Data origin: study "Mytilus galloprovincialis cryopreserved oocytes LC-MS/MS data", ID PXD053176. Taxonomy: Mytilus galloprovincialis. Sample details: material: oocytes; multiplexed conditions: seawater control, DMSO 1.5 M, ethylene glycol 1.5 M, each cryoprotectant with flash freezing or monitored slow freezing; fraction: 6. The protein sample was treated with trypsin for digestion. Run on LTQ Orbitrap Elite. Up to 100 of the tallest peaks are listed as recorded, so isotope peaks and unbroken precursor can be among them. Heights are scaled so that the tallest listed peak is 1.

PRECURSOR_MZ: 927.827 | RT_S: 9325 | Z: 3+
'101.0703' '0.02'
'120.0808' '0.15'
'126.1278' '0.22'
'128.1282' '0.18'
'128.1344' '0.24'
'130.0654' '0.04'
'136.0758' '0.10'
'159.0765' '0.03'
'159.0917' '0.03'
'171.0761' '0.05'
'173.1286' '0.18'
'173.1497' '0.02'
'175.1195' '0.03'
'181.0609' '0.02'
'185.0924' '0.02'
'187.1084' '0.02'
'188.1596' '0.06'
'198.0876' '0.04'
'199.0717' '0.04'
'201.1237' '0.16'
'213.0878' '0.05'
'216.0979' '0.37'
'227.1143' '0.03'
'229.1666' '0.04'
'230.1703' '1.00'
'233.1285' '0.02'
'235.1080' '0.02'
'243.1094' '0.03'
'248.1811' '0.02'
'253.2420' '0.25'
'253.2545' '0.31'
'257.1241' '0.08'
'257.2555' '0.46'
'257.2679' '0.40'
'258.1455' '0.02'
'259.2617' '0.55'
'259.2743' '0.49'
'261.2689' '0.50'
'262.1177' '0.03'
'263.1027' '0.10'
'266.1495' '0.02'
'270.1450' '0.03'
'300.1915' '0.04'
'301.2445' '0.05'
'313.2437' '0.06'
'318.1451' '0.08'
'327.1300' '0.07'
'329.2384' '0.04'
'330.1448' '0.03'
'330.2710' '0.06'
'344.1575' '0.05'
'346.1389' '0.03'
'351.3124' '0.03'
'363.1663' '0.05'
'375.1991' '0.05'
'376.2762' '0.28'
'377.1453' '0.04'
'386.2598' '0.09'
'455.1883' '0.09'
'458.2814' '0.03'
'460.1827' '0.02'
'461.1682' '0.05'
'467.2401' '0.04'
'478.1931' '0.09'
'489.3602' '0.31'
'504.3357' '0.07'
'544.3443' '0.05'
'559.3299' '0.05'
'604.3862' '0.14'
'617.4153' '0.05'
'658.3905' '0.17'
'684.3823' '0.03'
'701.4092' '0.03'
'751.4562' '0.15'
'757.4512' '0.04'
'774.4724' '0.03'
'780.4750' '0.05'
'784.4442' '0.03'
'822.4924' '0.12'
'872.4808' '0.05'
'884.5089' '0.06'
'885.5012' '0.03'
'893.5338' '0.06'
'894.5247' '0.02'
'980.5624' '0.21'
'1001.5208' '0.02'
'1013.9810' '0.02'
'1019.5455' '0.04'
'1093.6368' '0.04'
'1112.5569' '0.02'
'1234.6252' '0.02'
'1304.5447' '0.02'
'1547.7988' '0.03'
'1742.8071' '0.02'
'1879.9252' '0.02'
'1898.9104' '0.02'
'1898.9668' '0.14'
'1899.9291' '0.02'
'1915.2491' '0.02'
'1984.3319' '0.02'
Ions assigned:
y1	376.2762
y2	489.3602
y3	604.3862
y4	751.4562
y5	822.4924
y6	893.5338
y7	980.5624
y8	1093.6368
b2	216.0979
b3	363.1663
b4	478.1931
b2-H2O	198.0876
b2-NH3	199.0717
b3-NH3	346.1389
b4-H2O	460.1827
b4-NH3	461.1682
internal PDN	327.1300
internal NFD	377.1453
internal PDNQ	455.1883
internal NWK[+229.1629]	658.3905
internal VNWK[+229.1629]	757.4512
immonium Q	101.0703
immonium F	120.0808
immonium W	159.0917
whole tag	230.1703
tag reporter	126.1278
tag reporter	128.1282
tag reporter	128.1344
Candidate sequences:
1. TNFDVNWK[+229.1629]PDNQISAAFDLK[+229.1629] - 99%
PTMs: a TMT 6/10/11-plex tag on K8 and a TMT 6/10/11-plex tag on K20
Formula: C121[13C]8H195N29[15N]2O37
Calculated mass: 2780.4539 Da
Cleavages seen: 11 of 19
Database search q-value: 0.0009
From protein: Vitellinogen open beta-sheet domain-containing protein (MGAL_10B011716, A0A8B6HL13)
Protein's organism: Mytilus galloprovincialis